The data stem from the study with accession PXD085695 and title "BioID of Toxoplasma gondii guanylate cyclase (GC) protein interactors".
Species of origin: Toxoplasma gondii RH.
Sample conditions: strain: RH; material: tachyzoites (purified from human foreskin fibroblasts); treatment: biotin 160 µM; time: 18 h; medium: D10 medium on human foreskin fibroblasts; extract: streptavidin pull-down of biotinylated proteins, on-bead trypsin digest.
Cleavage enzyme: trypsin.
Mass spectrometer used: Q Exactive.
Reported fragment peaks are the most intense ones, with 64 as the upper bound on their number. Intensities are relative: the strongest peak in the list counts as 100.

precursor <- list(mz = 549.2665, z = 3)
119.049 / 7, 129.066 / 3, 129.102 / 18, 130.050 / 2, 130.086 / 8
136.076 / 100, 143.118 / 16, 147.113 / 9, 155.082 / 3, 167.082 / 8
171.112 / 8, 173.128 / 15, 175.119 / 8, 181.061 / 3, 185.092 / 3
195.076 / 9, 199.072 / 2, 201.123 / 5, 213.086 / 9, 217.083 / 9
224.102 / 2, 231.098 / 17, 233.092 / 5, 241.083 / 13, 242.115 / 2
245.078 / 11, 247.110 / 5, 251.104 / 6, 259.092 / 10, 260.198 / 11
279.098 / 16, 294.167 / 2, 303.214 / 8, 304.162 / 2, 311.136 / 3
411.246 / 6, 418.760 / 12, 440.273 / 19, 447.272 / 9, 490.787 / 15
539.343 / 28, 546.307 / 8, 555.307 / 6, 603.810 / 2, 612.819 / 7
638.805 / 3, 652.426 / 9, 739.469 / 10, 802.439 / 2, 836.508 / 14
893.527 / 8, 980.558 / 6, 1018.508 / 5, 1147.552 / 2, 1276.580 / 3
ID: EEYDESGPSIVHRK, probability 99%
Molecular formula: C70H108N20O26 | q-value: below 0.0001 | Taxon: Toxoplasma gondii | Stretches of unproven order: none
Labelled peaks: y1 +K = 147.113, y2 +R = 303.214, y3 +H = 440.273, y4 +V = 539.343, y5 +I = 652.426, y6 +S = 739.469, y7 +P = 836.508, y7^2+ = 418.760, y8 +G = 893.527, y8^2+ = 447.272, y9 +S = 980.558, y9^2+ = 490.787, y10^2+ +E = 555.307, y11^2+ +D = 612.819, b2 +EE = 259.092, y1-H2O = 129.102, y1-NH3 = 130.086, y10-H2O^2+ = 546.307, y11-H2O^2+ = 603.810, b2-H2O = 241.083, a2 = 231.098, internal GP = 155.082, internal PS-H2O = 167.082, internal SI-CO = 173.128, internal PS = 185.092, internal ES-H2O = 199.072, internal SI = 201.123, internal ES = 217.083, internal SGP-H2O = 224.102, internal SGP = 242.115, internal DE = 245.078, internal YD-CO = 251.104, internal YD = 279.098, internal HR = 294.167, imm Y = 136.076